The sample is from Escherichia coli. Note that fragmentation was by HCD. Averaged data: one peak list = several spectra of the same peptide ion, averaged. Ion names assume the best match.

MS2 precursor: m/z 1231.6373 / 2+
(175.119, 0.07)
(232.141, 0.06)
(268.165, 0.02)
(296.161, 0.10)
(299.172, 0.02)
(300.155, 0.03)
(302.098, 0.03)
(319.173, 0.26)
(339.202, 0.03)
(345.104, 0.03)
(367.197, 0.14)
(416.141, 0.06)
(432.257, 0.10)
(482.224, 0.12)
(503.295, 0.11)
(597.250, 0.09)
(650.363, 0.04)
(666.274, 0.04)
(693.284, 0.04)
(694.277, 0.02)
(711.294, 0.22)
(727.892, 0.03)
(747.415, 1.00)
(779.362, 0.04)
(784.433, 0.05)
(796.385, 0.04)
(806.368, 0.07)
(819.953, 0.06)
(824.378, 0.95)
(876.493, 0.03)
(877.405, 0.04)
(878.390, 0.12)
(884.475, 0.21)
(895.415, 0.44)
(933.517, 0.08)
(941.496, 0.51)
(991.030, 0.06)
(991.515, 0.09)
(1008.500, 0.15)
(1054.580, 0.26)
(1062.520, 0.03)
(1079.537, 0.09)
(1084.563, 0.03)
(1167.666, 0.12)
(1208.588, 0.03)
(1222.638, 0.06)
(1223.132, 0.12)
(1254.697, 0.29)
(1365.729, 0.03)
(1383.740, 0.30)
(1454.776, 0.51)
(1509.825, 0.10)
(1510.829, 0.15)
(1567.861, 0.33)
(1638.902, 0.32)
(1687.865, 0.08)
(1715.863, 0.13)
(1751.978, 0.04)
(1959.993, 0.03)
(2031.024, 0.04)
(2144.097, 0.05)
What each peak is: 175.119 [y1 +R], 232.141 [y2 +G], 319.173 [y3 +S], 432.257 [y4 +I], 503.295 [y5 +A], 650.363 [y6 +F], 747.415 [y7 +P], 884.475 [y8 +H], 941.496 [y9 +G], 1054.580 [y10 +L], 1167.666 [y11 +L], 1254.697 [y12 +S], 1383.740 [y13 +E], 1454.776 [y14 +A], 727.892 [y14(2+)], 1567.861 [y15 +L], 784.433 [y15(2+)], 1638.902 [y16 +A], 819.953 [y16(2+)], 1751.978 [y17 +L], 876.493 [y17(2+)], 933.517 [y18(2+) +N], 991.030 [y19(2+) +D], 296.161 [b3 +Q[-17.0265]AL], 367.197 [b4 +A], 482.224 [b5 +D], 597.250 [b6 +D], 711.294 [b7 +N], 824.378 [b8 +L], 895.415 [b9 +A], 1008.500 [b10 +L], 1079.537 [b11 +A], 1208.588 [b12 +E], 1715.863 [b17], 1959.993 [b19 +PF], 2031.024 [b20 +A], 2144.097 [b21 +I], 1365.729 [y13-18], 693.284 [b7-18], 806.368 [b8-18], 877.405 [b9-18], 878.390 [b9-17], 1062.520 [b11-17], 268.165 [a3], 339.202 [a4], 796.385 [a8], 1687.865 [a17], 1222.638 [precursor-18(2+)], 1223.132 [precursor-17(2+)], 299.172 [int(NLA)], 300.155 [int(LAD)], 302.098 [int(ADD)], 345.104 [int(DDN)], 416.141 [int(ADDN)], 694.277 [b7-18 M+1]
Match: Q[-17.0265]ALADDNLALAESLLGHPFAISGR
How sure: almost certain, 99%
Modifications: cyclisation to pyroglutamate on Q1
Elemental formula: C109H172N30O35
Matched intensity: 95%
Cleavages seen: 21 of 23
Species: Escherichia coli
Order taken from the database: Q1-L3